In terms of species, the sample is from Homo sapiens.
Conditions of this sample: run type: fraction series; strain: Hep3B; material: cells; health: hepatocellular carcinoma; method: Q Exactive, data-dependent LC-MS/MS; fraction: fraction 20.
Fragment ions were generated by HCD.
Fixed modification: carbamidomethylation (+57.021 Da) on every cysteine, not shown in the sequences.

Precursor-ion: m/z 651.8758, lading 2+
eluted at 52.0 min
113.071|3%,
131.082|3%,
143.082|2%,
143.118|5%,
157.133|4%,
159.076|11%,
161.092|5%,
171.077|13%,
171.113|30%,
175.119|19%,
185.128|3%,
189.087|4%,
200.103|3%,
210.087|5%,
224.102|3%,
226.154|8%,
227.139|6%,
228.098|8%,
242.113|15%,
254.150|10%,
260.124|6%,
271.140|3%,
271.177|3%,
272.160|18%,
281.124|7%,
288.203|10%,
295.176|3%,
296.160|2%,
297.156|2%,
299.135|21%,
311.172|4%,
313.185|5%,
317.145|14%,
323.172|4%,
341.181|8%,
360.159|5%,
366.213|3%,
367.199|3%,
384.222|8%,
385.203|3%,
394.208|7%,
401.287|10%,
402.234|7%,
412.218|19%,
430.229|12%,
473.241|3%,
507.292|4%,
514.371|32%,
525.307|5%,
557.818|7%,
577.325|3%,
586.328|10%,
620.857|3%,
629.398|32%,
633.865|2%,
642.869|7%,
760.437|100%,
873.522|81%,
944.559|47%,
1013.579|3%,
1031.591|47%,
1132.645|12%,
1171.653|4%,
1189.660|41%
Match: IGTSAIMDLLLR
Confidence: more likely than not
Next best: IGTSALMDLLLR - less likely
These differ only by I and L, which have the same mass.
Fragment assignments (top candidate): 131.082 = GT-CO internal, 143.118 = a2, 157.133 = AI-CO internal, 159.076 = GT internal, 161.092 = TS-CO internal, 171.077 = TS-H2O internal, 171.113 = b2, 175.119 = y1, 185.128 = AI internal, 189.087 = TS internal, 242.113 = TSA-H2O internal, 254.150 = b3-H2O, 260.124 = TSA internal, 271.177 = y2-NH3, 272.160 = b3, 288.203 = y2, 317.145 = GTSA internal, 341.181 = b4-H2O, 360.159 = IMD internal, 401.287 = y3, 402.234 = a5, 412.218 = b5-H2O, 430.229 = b5, 473.241 = IMDL internal, 507.292 = y9-H2O++, 514.371 = y4, 525.307 = b6-H2O, 557.818 = y10-H2O++, 586.328 = y11-H2O++, 629.398 = y5, 642.869 = precursor-H2O++, 760.437 = y6, 873.522 = y7, 944.559 = y8, 1013.579 = y9-H2O, 1031.591 = y9, 1132.645 = y10, 1171.653 = y11-H2O, 1189.660 = y11